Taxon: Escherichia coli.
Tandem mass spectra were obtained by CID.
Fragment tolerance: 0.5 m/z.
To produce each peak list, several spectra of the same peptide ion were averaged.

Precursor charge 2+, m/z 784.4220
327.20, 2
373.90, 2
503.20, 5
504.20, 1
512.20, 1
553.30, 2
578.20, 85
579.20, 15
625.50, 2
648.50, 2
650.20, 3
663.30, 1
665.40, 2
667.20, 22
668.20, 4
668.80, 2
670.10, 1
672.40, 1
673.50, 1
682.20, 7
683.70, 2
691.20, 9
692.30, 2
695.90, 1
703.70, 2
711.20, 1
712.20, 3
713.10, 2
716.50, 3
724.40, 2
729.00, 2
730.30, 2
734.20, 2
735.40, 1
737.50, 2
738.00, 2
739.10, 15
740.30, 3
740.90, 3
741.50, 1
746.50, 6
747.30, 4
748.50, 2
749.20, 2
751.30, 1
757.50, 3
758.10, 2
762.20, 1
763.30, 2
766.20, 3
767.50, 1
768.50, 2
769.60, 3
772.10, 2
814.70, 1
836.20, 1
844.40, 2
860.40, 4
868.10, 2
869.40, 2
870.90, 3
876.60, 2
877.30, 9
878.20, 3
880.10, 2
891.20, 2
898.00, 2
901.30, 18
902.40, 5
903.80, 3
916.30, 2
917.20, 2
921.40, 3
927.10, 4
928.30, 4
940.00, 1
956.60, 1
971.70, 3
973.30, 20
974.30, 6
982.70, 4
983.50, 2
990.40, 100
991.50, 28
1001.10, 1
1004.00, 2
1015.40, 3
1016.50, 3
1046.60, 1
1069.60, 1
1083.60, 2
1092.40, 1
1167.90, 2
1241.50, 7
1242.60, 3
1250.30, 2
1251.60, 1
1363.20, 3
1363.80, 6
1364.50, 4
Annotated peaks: 578.20 [y5] | 579.20 [y5+i] | 650.20 [b6-NH3] | 667.20 [b6] | 668.20 [b6+i] | 691.20 [y6] | 692.30 [y6+i] | 860.40 [b8-NH3] | 877.30 [b8] | 878.20 [b8+i] | 901.30 [y8] | 902.40 [y8+i] | 973.30 [b9-NH3] | 974.30 [b9-NH3+i] | 990.40 [b9] | 991.50 [b9+i] | 1015.40 [y9] | 1241.50 [y11] | 1242.60 [y11+i]
Leading candidate: LNVPENPIIPYIEG
Probability correct: 99%
PTMs: none
Intensity explained: 64%
Bond coverage: 5 of 13
From protein: Isocitrate dehydrogenase [NADP] (icd, P08200)
Protein positions: 21-34
Order not shown by the fragments: L1-V3, P4-E5, P7-I8, P10-G14